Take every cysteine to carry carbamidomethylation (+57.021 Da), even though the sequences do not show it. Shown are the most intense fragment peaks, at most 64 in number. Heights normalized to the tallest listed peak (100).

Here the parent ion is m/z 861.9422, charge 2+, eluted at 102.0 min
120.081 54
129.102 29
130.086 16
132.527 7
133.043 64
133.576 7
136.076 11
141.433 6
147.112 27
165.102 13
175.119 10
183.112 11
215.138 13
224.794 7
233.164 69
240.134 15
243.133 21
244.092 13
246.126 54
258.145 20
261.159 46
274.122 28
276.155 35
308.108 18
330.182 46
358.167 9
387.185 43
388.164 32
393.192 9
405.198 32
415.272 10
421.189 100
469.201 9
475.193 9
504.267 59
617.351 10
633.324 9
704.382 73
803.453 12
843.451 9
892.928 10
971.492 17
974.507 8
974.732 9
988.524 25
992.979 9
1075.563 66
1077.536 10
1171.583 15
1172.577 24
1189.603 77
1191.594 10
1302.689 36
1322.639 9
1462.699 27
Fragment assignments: imm(F) (120.081), y1-H2O+ (129.102), y1-NH3+ (130.086), imm(C(cam)) (133.043), y1+ (147.112), a2+ (233.164), internal CL-CO (246.126), y2-H2O+ (258.145), b2+ (261.159), internal CL (274.122), y2+ (276.155), internal FC (308.108), y3-H2O+ (387.185), internal CLN (388.164), a3+ (393.192), y3+ (405.198), b3+ (421.189), y4+ (504.267), y5+ (617.351), y6+ (704.382), y7+ (803.453), y8-NH3+ (843.451), y9+ (988.524), y10+ (1075.563), y11-H2O+ (1171.583), y11-NH3+ (1172.577), y11+ (1189.603), y12+ (1302.689)
Leading candidate: LFCLNSQGVSIVEEK
How sure: 99%
Next best: none in contention
Calculated monoisotopic mass: 1721.8658 Da
Protein match: Acetyltransferase (BATR1942_16980, A0ABM5M292)
Position in protein: 314-328
Species: Bacillus atrophaeus
Neutral mass: 1721.870 Da
Order not shown by the fragments: L1-F2, Q7-G8

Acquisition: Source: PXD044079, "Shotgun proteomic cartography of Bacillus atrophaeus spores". Sample species: Bacillus atrophaeus ATCC 9372. Experimental condition: strain: ATCC 9372; material: spores; extract: SDS-PAGE single band, trypsin digest. Proteins were digested with trypsin. Instrument used: Q Exactive HF.